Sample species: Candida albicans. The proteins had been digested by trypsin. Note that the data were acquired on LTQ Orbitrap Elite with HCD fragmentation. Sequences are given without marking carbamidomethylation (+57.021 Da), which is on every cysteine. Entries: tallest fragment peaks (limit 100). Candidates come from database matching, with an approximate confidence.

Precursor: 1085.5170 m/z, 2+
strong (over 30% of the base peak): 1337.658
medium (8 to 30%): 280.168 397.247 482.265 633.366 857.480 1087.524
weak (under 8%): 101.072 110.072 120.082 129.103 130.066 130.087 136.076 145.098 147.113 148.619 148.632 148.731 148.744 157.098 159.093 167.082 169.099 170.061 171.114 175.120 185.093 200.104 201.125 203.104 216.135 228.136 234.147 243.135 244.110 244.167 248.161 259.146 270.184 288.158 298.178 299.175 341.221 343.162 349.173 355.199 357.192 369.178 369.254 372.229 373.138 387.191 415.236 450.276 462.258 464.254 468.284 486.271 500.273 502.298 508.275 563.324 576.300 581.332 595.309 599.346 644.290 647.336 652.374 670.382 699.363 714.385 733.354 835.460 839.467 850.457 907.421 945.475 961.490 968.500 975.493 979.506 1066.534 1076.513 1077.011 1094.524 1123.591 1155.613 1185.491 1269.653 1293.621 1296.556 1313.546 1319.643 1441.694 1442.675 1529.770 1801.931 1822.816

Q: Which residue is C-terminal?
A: Lysine, K.

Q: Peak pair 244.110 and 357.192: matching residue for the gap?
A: Spacing 113.082 -> leucine or isoleucine (L/I), residue mass 113.084.

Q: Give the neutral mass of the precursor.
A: First m/z − 1.00728, then × 2: 2169.019 Da.

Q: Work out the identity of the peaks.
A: 147.113 -> y_1 +K, 234.147 -> y_2 +S, 349.173 -> y_3 +D, 462.258 -> y_4 +L, 576.300 -> y_5 +N, 647.336 -> y_6 +A, 857.480 -> y_8 +PL, 1269.653 -> y_11 +FHQ, 1441.694 -> y_13 +GD, 907.421 -> y_16++ +ENE, 244.110 -> b_2 +WG, 357.192 -> b_3 +I, 1185.491 -> b_10, 1313.546 -> b_11 +Q, 129.103 -> y_1-H2O, 130.087 -> y_1-NH3, 216.135 -> y_2-H2O, 839.467 -> y_8-H2O, 968.500 -> y_9-NH3, 1076.513 -> p-H2O++, 1077.011 -> p-NH3++, 101.072 -> imm(Q), 110.072 -> imm(H), 120.082 -> imm(F), 159.093 -> imm(W)

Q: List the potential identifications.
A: WGIENEGDFHQPLANLDSK (confident, 99%)

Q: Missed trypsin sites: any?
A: None present.